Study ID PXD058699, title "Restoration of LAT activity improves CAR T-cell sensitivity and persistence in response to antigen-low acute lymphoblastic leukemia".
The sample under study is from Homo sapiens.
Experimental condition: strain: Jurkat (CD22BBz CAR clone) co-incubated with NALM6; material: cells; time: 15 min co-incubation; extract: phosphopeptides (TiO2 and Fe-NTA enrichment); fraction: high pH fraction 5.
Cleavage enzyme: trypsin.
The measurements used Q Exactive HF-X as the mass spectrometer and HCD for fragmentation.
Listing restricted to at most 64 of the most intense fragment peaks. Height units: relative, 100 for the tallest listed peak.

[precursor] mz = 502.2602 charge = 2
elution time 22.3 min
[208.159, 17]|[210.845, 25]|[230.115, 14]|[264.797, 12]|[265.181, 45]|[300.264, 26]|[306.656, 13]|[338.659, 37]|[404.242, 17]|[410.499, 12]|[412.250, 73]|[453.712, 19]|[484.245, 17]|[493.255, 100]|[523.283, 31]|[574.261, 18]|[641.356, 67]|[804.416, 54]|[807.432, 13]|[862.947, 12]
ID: QAYTQFGGK[Label:2H(4)]
Estimated confidence: 0.99
Alternatives: none
Mods: a SILAC label on K9
Chemical formula: C45H62[2H]4N12O14
Mass error: -1.4 ppm
Share of listed intensity explained: 67%
Taxon: Homo sapiens
Order not shown by the fragments: Q1-A2, T4-Q5, G8-K9
Peak labels:
mz,ion
493.26,precursor-H2O++
412.25,y4
641.36,y6
804.42,y7
265.18,y3
523.28,y5-NH3
574.26,b5-H2O
208.16,y2
230.12,internal TQ